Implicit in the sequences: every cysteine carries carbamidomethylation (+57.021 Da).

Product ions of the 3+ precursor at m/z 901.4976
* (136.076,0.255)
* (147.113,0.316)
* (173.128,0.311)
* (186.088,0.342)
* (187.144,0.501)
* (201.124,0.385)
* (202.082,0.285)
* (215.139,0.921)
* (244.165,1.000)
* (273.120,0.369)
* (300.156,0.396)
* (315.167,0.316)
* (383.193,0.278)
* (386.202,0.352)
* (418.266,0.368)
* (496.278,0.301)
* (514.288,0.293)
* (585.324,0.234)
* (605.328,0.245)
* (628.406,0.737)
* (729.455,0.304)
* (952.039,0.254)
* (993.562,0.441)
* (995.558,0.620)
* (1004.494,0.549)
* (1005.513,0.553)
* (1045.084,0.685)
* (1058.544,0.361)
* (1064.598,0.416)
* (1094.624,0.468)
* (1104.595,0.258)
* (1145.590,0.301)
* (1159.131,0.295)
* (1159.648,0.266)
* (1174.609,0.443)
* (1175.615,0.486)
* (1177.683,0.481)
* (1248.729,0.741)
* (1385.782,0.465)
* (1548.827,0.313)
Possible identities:
#1 LSNAEVVSLLQYHALATYTPIGTLK - very strong
Mods: none | Elemental formula: C124H200N30O37 | Theoretical neutral mass: 2701.4691 Da | Precursor error: +0.7 ppm | Cleavages seen: 17 of 24 | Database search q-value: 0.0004 | Protein match: FAS1 domain-containing protein (OLEA9_A056675, A0A8S0VKV6) | Position in protein: 246-270 | Residues the ladder does not order: L1-S2, L9-Q11, T17-Y18, P20-I21, G22-L24
Interpreted peaks: imm(Y) (136.076); y1 (147.113); a2 (173.128); internal-NA (186.088); internal-TL-CO (187.144); b2 (201.124); internal-SN (202.082); internal-TL (215.139); internal-SNA (273.120); internal-AEV (300.156); b3 (315.167); b4 (386.202); y4 (418.266); y6 (628.406); y7 (729.455); y17++ (952.039); y9 (993.562); y18++ (995.558); y19++ (1045.084); y10 (1064.598); y20++ (1094.624); y21++ (1159.131); y11 (1177.683); y12 (1248.729); y13 (1385.782); y14 (1548.827)

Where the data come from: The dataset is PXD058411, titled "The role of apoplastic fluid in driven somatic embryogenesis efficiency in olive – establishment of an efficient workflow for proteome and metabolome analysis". Taxonomy: Olea europaea subsp. europaea. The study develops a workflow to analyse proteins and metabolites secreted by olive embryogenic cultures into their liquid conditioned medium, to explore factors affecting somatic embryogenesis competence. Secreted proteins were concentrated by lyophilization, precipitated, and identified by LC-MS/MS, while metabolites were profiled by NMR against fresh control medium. The digesting enzyme was trypsin. Note that the instrument was Orbitrap Exploris 240.